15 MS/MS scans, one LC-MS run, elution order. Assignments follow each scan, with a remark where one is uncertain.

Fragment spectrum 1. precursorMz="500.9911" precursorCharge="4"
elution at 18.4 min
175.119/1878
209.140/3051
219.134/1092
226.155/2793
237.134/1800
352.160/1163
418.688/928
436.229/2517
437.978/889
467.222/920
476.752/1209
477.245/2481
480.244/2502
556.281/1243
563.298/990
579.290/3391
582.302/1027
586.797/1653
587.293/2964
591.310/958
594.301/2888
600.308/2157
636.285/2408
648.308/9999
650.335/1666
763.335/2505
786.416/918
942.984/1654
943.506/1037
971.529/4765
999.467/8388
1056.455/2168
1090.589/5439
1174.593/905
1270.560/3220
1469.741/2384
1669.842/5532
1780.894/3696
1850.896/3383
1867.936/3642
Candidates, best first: unidentified

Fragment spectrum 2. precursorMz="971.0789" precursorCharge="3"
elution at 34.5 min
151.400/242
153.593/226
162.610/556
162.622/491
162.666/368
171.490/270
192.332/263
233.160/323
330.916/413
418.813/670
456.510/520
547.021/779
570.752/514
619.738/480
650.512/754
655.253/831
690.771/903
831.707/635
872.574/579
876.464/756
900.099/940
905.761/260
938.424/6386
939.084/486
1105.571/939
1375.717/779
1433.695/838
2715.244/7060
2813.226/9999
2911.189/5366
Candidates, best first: no confident match

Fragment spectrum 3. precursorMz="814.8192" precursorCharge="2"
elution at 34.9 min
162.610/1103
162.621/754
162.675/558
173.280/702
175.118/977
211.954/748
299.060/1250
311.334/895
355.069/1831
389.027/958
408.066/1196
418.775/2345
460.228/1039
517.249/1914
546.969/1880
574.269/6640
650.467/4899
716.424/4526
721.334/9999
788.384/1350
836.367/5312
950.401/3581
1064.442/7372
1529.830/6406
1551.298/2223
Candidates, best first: unknown

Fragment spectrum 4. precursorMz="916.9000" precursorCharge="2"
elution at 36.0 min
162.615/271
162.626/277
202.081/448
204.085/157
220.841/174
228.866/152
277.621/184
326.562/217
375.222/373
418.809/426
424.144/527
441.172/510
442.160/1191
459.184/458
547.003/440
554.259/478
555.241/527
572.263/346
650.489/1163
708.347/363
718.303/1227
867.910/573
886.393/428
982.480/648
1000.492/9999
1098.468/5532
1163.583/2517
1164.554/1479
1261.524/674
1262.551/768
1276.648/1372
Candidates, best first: unidentified

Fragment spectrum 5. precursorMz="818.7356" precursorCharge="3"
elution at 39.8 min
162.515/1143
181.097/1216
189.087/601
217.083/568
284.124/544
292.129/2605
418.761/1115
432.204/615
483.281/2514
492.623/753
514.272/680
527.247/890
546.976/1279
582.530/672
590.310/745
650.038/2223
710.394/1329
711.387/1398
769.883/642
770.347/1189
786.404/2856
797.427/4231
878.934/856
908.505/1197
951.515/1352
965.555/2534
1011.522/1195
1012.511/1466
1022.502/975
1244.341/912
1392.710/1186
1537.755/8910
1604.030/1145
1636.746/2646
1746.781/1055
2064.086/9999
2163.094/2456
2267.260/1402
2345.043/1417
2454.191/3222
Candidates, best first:
1) YQYSGVNSGRPVT[Phospho]PPRTAQAPK (low, 45%)
2) YQYSGVNS[Phospho]GRPVTPPRTAQAPK (very low, 10%)
3) YQYS[Phospho]GVNSGRPVTPPRTAQAPK (very low, 5%)
Peak labels, assuming the first: 965.56 = y9; 483.28 = y9++; 878.93 = y16++; 2163.09 = y20; 292.13 = b2; 769.88 = y14-NH3++; 951.52 = y19-H3PO4++; 2454.19 = p

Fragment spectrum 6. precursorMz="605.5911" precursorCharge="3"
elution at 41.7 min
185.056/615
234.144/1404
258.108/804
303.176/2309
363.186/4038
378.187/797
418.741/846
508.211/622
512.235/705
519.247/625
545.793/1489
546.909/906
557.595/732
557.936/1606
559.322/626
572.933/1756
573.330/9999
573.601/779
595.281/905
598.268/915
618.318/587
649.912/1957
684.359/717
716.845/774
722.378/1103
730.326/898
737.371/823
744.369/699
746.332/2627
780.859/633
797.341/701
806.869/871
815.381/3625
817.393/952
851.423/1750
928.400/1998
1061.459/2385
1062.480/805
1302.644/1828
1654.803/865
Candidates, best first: not identified

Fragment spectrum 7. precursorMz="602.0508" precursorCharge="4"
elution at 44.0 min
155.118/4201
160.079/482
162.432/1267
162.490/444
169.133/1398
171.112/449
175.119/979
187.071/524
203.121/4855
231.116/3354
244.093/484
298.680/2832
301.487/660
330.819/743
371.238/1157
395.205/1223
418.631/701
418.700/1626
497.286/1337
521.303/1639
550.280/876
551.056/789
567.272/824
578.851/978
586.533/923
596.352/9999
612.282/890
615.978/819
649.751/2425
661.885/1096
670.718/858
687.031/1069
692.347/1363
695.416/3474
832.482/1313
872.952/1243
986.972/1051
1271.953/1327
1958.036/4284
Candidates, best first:
1) VMT[Phospho]PVTSGKTS[Phospho]PVKHVPQPVR (very low, 30%)
2) VMTPVTS[Phospho]GKTS[Phospho]PVKHVPQPVR (very low, 15%)
3) VMTPVT[Phospho]SGKTS[Phospho]PVKHVPQPVR (very low, 10%)
4) VMTPVTSGKT[Phospho]S[Phospho]PVKHVPQPVR (very low, 5%)
Peak labels, assuming the first: 175.12 = y1; 371.24 = y3; 596.35 = y5; 298.68 = y5++; 695.42 = y6; 832.48 = y7; 578.85 = y10++; 231.12 = b2; 203.12 = a2

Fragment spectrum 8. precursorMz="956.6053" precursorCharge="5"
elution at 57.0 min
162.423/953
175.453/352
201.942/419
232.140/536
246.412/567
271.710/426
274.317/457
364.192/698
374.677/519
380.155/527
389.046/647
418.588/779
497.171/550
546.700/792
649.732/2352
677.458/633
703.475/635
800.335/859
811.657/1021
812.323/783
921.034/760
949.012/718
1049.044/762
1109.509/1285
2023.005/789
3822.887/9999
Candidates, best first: unassigned

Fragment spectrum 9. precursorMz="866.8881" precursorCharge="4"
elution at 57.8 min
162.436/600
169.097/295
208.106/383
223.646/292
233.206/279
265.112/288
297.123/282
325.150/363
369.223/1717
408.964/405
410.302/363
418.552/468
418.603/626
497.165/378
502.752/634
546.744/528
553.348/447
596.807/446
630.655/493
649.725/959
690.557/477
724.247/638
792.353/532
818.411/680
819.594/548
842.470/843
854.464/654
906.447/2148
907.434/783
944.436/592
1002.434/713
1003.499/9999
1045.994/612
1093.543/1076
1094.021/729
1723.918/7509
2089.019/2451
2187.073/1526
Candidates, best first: unknown

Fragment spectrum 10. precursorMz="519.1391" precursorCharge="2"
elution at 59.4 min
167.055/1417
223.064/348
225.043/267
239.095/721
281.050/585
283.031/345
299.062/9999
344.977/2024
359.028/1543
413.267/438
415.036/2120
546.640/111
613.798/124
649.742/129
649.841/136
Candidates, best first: no confident match

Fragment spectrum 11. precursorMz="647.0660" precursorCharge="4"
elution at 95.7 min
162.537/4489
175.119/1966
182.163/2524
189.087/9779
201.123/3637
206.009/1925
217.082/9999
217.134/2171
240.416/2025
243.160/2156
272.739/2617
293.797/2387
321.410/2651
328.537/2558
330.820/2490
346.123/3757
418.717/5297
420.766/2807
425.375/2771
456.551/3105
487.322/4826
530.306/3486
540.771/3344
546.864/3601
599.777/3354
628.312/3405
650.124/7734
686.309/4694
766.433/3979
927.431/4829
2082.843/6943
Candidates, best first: no reliable match

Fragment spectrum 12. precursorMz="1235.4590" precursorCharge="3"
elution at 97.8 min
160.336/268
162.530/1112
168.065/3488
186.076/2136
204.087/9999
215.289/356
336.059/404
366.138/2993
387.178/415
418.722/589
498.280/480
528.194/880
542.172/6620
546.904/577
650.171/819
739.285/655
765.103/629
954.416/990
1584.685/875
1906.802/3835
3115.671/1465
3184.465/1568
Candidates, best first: unidentified

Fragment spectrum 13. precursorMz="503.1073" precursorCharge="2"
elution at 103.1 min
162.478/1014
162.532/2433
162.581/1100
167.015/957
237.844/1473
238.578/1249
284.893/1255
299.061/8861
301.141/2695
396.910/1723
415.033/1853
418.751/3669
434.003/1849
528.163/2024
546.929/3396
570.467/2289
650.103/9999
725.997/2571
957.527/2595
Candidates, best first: no confident match

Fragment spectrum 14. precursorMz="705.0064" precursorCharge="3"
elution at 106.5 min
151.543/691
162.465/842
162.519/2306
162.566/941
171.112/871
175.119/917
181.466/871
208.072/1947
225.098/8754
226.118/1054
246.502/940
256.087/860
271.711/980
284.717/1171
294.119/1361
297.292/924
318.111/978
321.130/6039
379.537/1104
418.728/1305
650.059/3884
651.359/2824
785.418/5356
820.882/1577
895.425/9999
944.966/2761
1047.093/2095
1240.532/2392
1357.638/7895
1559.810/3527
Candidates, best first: not identified

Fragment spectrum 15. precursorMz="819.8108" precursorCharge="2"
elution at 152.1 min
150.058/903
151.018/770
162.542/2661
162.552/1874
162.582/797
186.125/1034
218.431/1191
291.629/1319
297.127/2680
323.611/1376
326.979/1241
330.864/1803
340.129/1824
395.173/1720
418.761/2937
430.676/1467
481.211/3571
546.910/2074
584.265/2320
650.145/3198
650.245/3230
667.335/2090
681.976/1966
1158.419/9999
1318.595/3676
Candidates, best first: unassigned

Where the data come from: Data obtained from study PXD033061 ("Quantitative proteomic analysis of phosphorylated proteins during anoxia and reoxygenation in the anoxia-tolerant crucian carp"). The analysed material came from Carassius carassius. The sample: material: brain; extract: phosphopeptides (TiO2 enrichment). The peptides come from proteins digested with trypsin. Mass spectrometer used: Q Exactive.